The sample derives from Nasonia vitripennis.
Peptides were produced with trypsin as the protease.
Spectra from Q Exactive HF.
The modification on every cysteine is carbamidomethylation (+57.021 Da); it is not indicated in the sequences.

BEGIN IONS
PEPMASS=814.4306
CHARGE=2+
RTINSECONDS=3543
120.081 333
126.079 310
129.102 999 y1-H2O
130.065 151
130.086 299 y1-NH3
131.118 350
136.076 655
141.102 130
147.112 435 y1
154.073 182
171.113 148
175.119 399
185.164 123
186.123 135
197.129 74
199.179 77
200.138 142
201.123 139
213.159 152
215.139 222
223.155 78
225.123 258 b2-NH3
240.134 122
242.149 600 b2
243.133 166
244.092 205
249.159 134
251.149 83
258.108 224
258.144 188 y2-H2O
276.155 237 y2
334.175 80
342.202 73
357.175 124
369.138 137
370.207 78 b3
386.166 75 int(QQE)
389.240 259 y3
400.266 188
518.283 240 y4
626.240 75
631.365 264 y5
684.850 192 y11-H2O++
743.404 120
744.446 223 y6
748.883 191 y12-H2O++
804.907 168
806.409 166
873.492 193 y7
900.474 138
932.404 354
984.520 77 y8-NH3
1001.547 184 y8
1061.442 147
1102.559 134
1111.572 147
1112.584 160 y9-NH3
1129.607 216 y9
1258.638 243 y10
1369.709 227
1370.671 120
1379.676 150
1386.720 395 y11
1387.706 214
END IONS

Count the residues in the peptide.
Length: 13 residues.

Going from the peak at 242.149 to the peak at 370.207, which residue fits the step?
For a gap of 128.058, the match is glutamine (Q), with residue mass 128.059.

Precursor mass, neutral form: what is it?
First m/z − 1.00728, then × 2: 1626.847 Da.

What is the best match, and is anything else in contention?
LQQEQQELLELEK
Est. probability: 0.99

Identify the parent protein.
PH domain-containing protein (100123666, A0A7M7G9N6), residues 425 to 437.

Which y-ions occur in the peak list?
y1, y2, y3, y4, y5, y6, y7, y8, y9, y10 and y11.

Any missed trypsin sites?
There are none.